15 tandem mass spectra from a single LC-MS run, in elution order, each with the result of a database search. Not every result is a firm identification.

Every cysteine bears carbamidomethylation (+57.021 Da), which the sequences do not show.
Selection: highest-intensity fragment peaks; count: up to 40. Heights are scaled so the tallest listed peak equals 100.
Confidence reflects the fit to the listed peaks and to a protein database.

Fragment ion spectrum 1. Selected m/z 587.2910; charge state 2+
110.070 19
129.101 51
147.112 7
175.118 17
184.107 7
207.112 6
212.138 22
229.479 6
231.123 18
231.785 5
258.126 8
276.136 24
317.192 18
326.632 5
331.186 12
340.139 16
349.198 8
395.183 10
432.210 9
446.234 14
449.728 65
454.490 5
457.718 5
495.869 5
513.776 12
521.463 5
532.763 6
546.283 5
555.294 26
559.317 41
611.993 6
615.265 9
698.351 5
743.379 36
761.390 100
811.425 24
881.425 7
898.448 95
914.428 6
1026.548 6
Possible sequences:
#1 M(ox)KHW(ox)IEAAR (more likely than not, 75%)
Interpreted peaks:
| m/z | ion |
|---|---|
| 175.118 | y1 +R |
| 317.192 | y3 +AA |
| 446.234 | y4 +E |
| 559.317 | y5 +I |
| 761.390 | y6 +W(ox) |
| 898.448 | y7 +H |
| 449.728 | y7(2+) |
| 1026.548 | y8 +K |
| 513.776 | y8(2+) |
| 276.136 | b2 +M(ox)K |
| 615.265 | b4 +HW(ox) |
| 743.379 | y6-H2O |
| 881.425 | y7-NH3 |
| 212.138 | b2-CH4SO |
| 258.126 | b2-H2O |
| 349.198 | b3-CH4SO |
| 395.183 | b3-H2O |
| 555.294 | precursor-CH4SO(2+) |
| 340.139 | internal-HW(ox) |
| 110.070 | immonium H |

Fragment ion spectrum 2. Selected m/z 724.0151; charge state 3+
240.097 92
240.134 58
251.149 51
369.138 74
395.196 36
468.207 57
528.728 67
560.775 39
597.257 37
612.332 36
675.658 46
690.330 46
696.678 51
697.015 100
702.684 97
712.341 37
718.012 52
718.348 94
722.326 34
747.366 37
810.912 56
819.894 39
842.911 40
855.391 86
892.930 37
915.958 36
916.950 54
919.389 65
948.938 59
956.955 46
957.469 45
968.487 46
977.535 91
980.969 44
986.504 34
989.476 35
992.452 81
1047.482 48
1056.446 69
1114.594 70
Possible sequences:
#1 KEQEVIHLHHGSGGEHM(ox)TK (highly likely, 85%)
Calculated mass: 2169.0385 Da | Bond coverage: 8 of 18 | Protein match: Hydrogenase expression/formation protein HypE (Fjoh_3902, A5FD00) | Position in protein: 3-21 | Protein's organism: Flavobacterium johnsoniae
Interpreted peaks:
| m/z | ion |
|---|---|
| 395.196 | y3 +M(ox)TK |
| 919.389 | y9 |
| 1056.446 | y10 +H |
| 528.728 | y10(2+) |
| 597.257 | y11(2+) +H |
| 722.326 | y13(2+) +HL |
| 892.930 | y16(2+) +EVI |
| 956.955 | y17(2+) +Q |
| 977.535 | b8 |
| 1114.594 | b9 +H |
| 819.894 | b15(2+) |
| 855.391 | y9-CH4SO |
| 992.452 | y10-CH4SO |
| 690.330 | y13-CH4SO(2+) |
| 240.134 | b2-H2O |
| 702.684 | precursor-CH4SO(3+) |
| 718.012 | precursor-H2O(3+) |
| 718.348 | precursor-NH3(3+) |

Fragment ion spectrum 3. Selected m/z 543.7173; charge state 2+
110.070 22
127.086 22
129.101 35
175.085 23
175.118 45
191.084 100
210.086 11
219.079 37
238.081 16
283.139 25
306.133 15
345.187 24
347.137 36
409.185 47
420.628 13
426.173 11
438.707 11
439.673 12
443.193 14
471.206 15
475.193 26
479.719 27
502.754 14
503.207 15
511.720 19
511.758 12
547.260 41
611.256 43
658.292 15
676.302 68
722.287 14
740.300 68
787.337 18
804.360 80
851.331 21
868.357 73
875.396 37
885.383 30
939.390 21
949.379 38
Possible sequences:
#1 M(ox)AQEWSM(diox)R (about even, 50%)
#2 M(ox)AQEW(diox)SMR (about even, 40%)
The fragments leave the site open.
Protein match: DNA gyrase subunit A (gyrA, A5FGR8) | Position in protein: 91-98 | Protein's organism: Flavobacterium johnsoniae
Interpreted peaks, assuming the first:
| m/z | ion |
|---|---|
| 175.118 | y1 +R |
| 611.256 | y4 +WSM(diox) |
| 306.133 | y4(2+) |
| 740.300 | y5 +E |
| 868.357 | y6 +Q |
| 939.390 | y7 +A |
| 219.079 | b2 +M(ox)A |
| 347.137 | b3 +Q |
| 722.287 | y5-H2O |
| 851.331 | y6-NH3 |
| 426.173 | y6-NH3(2+) |
| 283.139 | b3-CH4SO |
| 191.084 | a2 |
| 511.720 | precursor-CH4SO(2+) |

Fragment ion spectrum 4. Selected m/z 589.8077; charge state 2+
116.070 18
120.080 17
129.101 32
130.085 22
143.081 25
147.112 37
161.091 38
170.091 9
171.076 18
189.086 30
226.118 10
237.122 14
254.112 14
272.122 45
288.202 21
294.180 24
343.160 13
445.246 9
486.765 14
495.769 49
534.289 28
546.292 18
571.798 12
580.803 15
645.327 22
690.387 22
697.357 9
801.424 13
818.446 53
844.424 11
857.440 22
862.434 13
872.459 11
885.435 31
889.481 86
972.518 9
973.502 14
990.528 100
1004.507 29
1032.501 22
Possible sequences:
#1 STTAQRPE(me)FK (highly likely, 90%)
Calculated mass: 1177.6091 Da | Bond coverage: 8 of 9 | Protein match: Aldehyde dehydrogenase (Fjoh_2967, A5FFM7) | Position in protein: 2-11 | Protein's organism: Flavobacterium johnsoniae
Interpreted peaks:
| m/z | ion |
|---|---|
| 147.112 | y1 +K |
| 294.180 | y2 +F |
| 534.289 | y4 +PE(me) |
| 690.387 | y5 +R |
| 818.446 | y6 +Q |
| 889.481 | y7 +A |
| 445.246 | y7(2+) |
| 990.528 | y8 +T |
| 495.769 | y8(2+) |
| 546.292 | y9(2+) +T |
| 189.086 | b2 +ST |
| 645.327 | b6 |
| 885.435 | b8 +PE(me) |
| 1032.501 | b9 +F |
| 129.101 | y1-H2O |
| 130.085 | y1-NH3 |
| 801.424 | y6-NH3 |
| 872.459 | y7-NH3 |
| 972.518 | y8-H2O |
| 973.502 | y8-NH3 |
| 486.765 | y8-H2O(2+) |
| 171.076 | b2-H2O |
| 272.122 | b3-H2O |
| 343.160 | b4-H2O |
| 161.091 | a2 |
| 857.440 | a8 |
| 1004.507 | a9 |
| 580.803 | precursor-H2O(2+) |
| 120.080 | immonium F |

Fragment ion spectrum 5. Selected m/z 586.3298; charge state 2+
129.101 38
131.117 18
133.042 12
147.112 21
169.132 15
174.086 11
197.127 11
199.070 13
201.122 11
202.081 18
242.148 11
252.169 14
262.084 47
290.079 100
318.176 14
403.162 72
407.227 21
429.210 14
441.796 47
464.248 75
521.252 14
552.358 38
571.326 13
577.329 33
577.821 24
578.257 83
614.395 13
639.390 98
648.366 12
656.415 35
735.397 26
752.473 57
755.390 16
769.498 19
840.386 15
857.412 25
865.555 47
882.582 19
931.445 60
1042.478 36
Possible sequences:
#1 CELISPIR(me2)R (less likely, 35%)
Interpreted peaks:
| m/z | ion |
|---|---|
| 656.415 | y5 |
| 769.498 | y6 +I |
| 882.582 | y7 +L |
| 441.796 | y7(2+) |
| 290.079 | b2 +CE |
| 403.162 | b3 +L |
| 552.358 | y4-NH3 |
| 639.390 | y5-NH3 |
| 752.473 | y6-NH3 |
| 865.555 | y7-NH3 |
| 133.042 | a1 |
| 262.084 | a2 |
| 577.329 | precursor-H2O(2+) |
| 577.821 | precursor-NH3(2+) |
| 201.122 | internal-IS |

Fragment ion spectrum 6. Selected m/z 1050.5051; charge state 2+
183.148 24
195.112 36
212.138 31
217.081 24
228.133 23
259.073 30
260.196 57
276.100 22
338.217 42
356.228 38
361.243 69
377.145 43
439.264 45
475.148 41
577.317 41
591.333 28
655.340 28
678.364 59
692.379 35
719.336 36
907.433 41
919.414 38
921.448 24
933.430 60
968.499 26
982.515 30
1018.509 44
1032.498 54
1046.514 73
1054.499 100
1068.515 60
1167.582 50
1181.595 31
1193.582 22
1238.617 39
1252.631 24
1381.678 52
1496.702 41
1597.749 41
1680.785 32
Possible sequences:
#1 KVQM(ox)TDE(me)AIFNDTSETIK (more likely than not, 80%)
Interpreted peaks:
| m/z | ion |
|---|---|
| 260.196 | y2 +IK |
| 361.243 | y3 +T |
| 577.317 | y5 +SE |
| 678.364 | y6 +T |
| 907.433 | y8 +ND |
| 1054.499 | y9 +F |
| 1167.582 | y10 +I |
| 1238.617 | y11 +A |
| 1381.678 | y12 +E(me) |
| 1496.702 | y13 +D |
| 1597.749 | y14 +T |
| 356.228 | b3 +KVQ |
| 719.336 | b6 +M(ox)TD |
| 933.430 | b8 +E(me)A |
| 1046.514 | b9 +I |
| 1193.582 | b10 +F |
| 1680.785 | y15-CH4SO |
| 338.217 | b3-H2O |
| 439.264 | b4-CH4SO |
| 655.340 | b6-CH4SO |
| 982.515 | b9-CH4SO |
| 1018.509 | precursor-CH4SO(2+) |
| 217.081 | internal-TD |
| 228.133 | internal-VQ |
| 276.100 | internal-QM(ox) |
| 377.145 | internal-QM(ox)T |

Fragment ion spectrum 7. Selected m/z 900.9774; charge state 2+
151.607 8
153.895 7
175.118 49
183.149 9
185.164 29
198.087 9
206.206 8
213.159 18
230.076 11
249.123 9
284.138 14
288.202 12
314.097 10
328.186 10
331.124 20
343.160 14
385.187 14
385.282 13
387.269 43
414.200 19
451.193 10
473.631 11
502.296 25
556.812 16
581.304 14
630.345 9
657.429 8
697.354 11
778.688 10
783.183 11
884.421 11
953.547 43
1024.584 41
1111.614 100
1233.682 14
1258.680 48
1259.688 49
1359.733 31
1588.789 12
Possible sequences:
#1 VLDNTFSAGH(ox)KIDVIR (more likely than not, 65%)
Interpreted peaks:
| m/z | ion |
|---|---|
| 175.118 | y1 +R |
| 288.202 | y2 +I |
| 387.269 | y3 +V |
| 502.296 | y4 +D |
| 953.547 | y8 |
| 1024.584 | y9 +A |
| 1111.614 | y10 +S |
| 1258.680 | y11 +F |
| 1359.733 | y12 +T |
| 1588.789 | y14 +DN |
| 213.159 | b2 +VL |
| 328.186 | b3 +D |
| 185.164 | a2 |
| 230.076 | internal-DN |
| 249.123 | internal-TF |
| 331.124 | internal-DNT |
| 343.160 | internal-LDN |
| 1259.688 | y11 M+1 |

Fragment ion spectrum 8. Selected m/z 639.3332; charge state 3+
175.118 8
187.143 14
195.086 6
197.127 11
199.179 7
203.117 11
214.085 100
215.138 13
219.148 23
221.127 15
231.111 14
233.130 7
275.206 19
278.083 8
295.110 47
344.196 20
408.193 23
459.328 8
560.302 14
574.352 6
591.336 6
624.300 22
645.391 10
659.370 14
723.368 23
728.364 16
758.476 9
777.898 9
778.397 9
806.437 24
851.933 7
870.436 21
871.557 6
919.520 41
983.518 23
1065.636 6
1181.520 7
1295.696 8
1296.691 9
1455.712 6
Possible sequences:
#1 ITFVCN(deam)DGHLIADAIKK (highly likely, 90%)
Calculated mass: 1914.9873 Da | Bond coverage: 11 of 16 | Protein match: Thioesterase (Fjoh_0193, A5FNJ3) | Position in protein: 98-114 | Protein's organism: Flavobacterium johnsoniae
Interpreted peaks:
| m/z | ion |
|---|---|
| 275.206 | y2 +KK |
| 459.328 | y4 +AI |
| 574.352 | y5 +D |
| 645.391 | y6 +A |
| 758.476 | y7 +I |
| 871.557 | y8 +L |
| 1065.636 | y10 +GH |
| 1295.696 | y12 +N(deam)D |
| 1455.712 | y13 +C |
| 728.364 | y13(2+) |
| 777.898 | y14(2+) +V |
| 215.138 | b2 +IT |
| 197.127 | b2-H2O |
| 344.196 | b3-H2O |
| 187.143 | a2 |
| 778.397 | y14(2+) M+1 |
| 1296.691 | y12 M+1 |

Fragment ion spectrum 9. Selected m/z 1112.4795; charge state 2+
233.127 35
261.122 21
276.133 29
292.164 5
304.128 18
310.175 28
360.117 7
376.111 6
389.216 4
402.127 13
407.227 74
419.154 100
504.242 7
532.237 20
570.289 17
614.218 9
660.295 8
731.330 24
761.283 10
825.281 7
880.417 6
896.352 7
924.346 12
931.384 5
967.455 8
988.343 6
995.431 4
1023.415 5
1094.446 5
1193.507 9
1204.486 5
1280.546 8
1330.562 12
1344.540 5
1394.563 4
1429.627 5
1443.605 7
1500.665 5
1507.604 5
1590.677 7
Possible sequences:
#1 (+26)-NYDIQAVHM(ox)DDYFYPYK (highly likely, 90%)
Calculated mass: 2222.9619 Da | Bond coverage: 12 of 16 | Protein match: Glycosyl hydrolase-like 10 domain-containing protein (Fjoh_4809, A5FAG6) | Position in protein: 181-197 | Protein's organism: Flavobacterium johnsoniae
Interpreted peaks:
| m/z | ion |
|---|---|
| 310.175 | y2 +YK |
| 407.227 | y3 +P |
| 570.289 | y4 +Y |
| 880.417 | y6 +YF |
| 1394.563 | y10 |
| 304.128 | b2 +(+26)-NY |
| 419.154 | b3 +D |
| 532.237 | b4 +I |
| 660.295 | b5 +Q |
| 731.330 | b6 +A |
| 967.455 | b8 +VH |
| 1344.540 | b11 +M(ox)DD |
| 1507.604 | b12 +Y |
| 292.164 | y2-H2O |
| 389.216 | y3-H2O |
| 1193.507 | y9-CH4SO |
| 1330.562 | y10-CH4SO |
| 1429.627 | y11-CH4SO |
| 1500.665 | y12-CH4SO |
| 402.127 | b3-NH3 |
| 1280.546 | b11-CH4SO |
| 1443.605 | b12-CH4SO |
| 1590.677 | b13-CH4SO |
| 276.133 | a2 |
| 504.242 | a4 |
| 233.127 | internal-YP-CO |
| 261.122 | internal-YP |

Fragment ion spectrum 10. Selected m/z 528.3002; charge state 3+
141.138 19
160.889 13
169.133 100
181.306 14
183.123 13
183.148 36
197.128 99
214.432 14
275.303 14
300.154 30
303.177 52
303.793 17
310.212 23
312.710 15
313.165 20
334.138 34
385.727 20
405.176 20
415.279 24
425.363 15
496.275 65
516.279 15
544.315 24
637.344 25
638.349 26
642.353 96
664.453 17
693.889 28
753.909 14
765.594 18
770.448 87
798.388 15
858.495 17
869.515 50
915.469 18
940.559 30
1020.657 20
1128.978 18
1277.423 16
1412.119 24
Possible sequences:
#1 (+26)-VALADFAVKLPEQR (highly likely, 90%)
Calculated mass: 1581.8879 Da | Bond coverage: 8 of 13 | Protein match: Cytochrome c oxidase, subunit III (Fjoh_1660, A5FJD2) | Position in protein: 165-178 | Protein's organism: Flavobacterium johnsoniae
Interpreted peaks:
| m/z | ion |
|---|---|
| 303.177 | y2 +QR |
| 642.353 | y5 +LPE |
| 770.448 | y6 +K |
| 385.727 | y6(2+) |
| 869.515 | y7 +V |
| 940.559 | y8 +A |
| 544.315 | y9(2+) +F |
| 637.344 | y11(2+) +AD |
| 693.889 | y12(2+) +L |
| 197.128 | b2 +(+26)-VA |
| 310.212 | b3 +L |
| 496.275 | b5 +AD |
| 313.165 | y5-NH3(2+) |
| 169.133 | a2 |
| 300.154 | internal-LAD |
| 334.138 | internal-ADF |
| 405.176 | internal-ADFA |

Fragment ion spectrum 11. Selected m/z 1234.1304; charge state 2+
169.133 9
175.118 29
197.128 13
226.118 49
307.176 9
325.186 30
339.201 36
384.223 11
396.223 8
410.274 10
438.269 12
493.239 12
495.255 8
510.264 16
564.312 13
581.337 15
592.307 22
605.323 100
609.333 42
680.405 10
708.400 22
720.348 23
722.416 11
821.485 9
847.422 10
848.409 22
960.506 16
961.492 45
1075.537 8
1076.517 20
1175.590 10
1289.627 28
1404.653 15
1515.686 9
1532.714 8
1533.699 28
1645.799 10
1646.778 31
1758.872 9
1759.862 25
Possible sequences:
#1 VPQIGNVIIEDNVDIGAN(deam)TTIDR (almost certain, 99%)
Calculated mass: 2466.2602 Da | Bond coverage: 16 of 22 | Protein match: UDP-3-O-acylglucosamine N-acyltransferase (lpxD, A5FFU2) | Position in protein: 197-219 | Protein's organism: Flavobacterium johnsoniae
Interpreted peaks:
| m/z | ion |
|---|---|
| 175.118 | y1 +R |
| 605.323 | y5 |
| 720.348 | y6 +N(deam) |
| 848.409 | y8 +GA |
| 961.492 | y9 +I |
| 1076.517 | y10 +D |
| 1175.590 | y11 +V |
| 1289.627 | y12 +N |
| 1404.653 | y13 +D |
| 1533.699 | y14 +E |
| 1646.778 | y15 +I |
| 1759.862 | y16 +I |
| 197.128 | b2 +VP |
| 325.186 | b3 +Q |
| 438.269 | b4 +I |
| 609.333 | b6 +GN |
| 708.400 | b7 +V |
| 821.485 | b8 +I |
| 1515.686 | y14-H2O |
| 307.176 | b3-H2O |
| 592.307 | b6-NH3 |
| 169.133 | a2 |
| 410.274 | a4 |
| 581.337 | a6 |
| 680.405 | a7 |
| 226.118 | internal-PQ |
| 339.201 | internal-PQI |
| 384.223 | internal-IGNV |
| 396.223 | internal-PQIG |
| 510.264 | internal-PQIGN |

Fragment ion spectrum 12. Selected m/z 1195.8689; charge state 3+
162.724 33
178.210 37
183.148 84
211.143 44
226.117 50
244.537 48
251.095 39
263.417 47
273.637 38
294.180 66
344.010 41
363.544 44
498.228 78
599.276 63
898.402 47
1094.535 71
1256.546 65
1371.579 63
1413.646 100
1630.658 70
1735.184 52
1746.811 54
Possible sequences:
#1 RPEDTPW(ox)ASAEDEEPIYGIGDFVDENETLFK (about even, 40%)
Interpreted peaks:
| m/z | ion |
|---|---|
| 294.180 | y2 +FK |
| 1094.535 | y9 |
| 1413.646 | y12 +GDF |
| 1746.811 | y15 +YGI |
| 498.228 | b4 |
| 599.276 | b5 +T |
| 898.402 | b7 +PW(ox) |
| 1256.546 | b11 |
| 1371.579 | b12 +D |
| 183.148 | internal-PI-CO |
| 211.143 | internal-PI |

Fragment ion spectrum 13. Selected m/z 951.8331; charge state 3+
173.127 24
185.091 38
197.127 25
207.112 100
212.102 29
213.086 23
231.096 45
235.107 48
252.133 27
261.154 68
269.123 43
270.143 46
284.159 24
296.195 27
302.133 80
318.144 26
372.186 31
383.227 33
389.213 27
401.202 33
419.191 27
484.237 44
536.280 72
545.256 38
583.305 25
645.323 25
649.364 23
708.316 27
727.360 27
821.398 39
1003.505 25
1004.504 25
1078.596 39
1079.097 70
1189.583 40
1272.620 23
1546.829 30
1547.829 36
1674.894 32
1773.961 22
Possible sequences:
#1 AYTTFNPATLVQNW(kyn)NRPILIFQGGK (less likely, 35%)
Interpreted peaks:
| m/z | ion |
|---|---|
| 261.154 | y3 +GGK |
| 389.213 | y4 +Q |
| 536.280 | y5 +F |
| 649.364 | y6 +I |
| 1546.829 | y13 |
| 1674.894 | y14 +Q |
| 1773.961 | y15 +V |
| 1078.596 | y19(2+) |
| 235.107 | b2 +AY |
| 372.186 | y4-NH3 |
| 318.144 | b3-H2O |
| 419.191 | b4-H2O |
| 207.112 | a2 |
| 252.133 | internal-PAT-H2O |
| 270.143 | internal-PAT |
| 383.227 | internal-PATL |
| 1079.097 | y19(2+) M+1 |
| 1547.829 | y13 M+1 |

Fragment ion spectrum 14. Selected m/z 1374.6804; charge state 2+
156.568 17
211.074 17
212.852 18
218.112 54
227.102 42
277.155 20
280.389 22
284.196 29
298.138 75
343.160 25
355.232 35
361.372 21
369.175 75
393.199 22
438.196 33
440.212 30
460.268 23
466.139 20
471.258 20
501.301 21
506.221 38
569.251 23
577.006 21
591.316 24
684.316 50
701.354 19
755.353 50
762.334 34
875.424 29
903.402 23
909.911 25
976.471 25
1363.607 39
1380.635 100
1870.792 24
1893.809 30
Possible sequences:
#1 YLNN(deam)IKDNFDAAPEAASVEALIGLAQ (about even, 40%)
#2 YLN(deam)NIKDNFDAAPEAASVEALIGLAQ (less likely, 20%)
The fragments leave the site open.
Interpreted peaks, assuming the first:
| m/z | ion |
|---|---|
| 218.112 | y2 +AQ |
| 501.301 | y5 +IGL |
| 277.155 | b2 +YL |
| 506.221 | b4 +NN(deam) |
| 976.471 | b8 |
| 1380.635 | b12 |
| 1363.607 | b12-NH3 |
| 909.911 | b17-NH3(2+) |
| 284.196 | internal-LIG |
| 298.138 | internal-APE |
| 343.160 | internal-LNN(deam) |
| 355.232 | internal-ALIG |
| 369.175 | internal-AAPE |

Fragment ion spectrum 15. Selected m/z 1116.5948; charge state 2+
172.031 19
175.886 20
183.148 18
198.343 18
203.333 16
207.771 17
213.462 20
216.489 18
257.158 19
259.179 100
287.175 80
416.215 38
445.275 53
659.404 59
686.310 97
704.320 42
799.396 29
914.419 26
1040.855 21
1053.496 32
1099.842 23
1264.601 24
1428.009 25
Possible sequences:
#1 (+26)-IFESNSIMLEAALQTIGIQK (about even, 40%)
Interpreted peaks:
| m/z | ion |
|---|---|
| 445.275 | y4 |
| 659.404 | y6 +TI |
| 287.175 | b2 +(+26)-IF |
| 416.215 | b3 +E |
| 704.320 | b6 +SNS |
| 257.158 | y2-H2O |
| 686.310 | b6-H2O |
| 799.396 | b7-H2O |
| 259.179 | a2 |

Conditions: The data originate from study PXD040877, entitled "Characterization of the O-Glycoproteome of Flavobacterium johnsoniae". Sample organism: Flavobacterium johnsoniae UW101. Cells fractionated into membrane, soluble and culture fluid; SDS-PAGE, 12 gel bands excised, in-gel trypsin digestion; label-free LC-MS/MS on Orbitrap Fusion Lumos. Conditions of this sample: strain: UW101; material: soluble fraction; extract: SDS-PAGE gel bands, trypsin digest. The digest was prepared with trypsin. MS used: Orbitrap Fusion Lumos.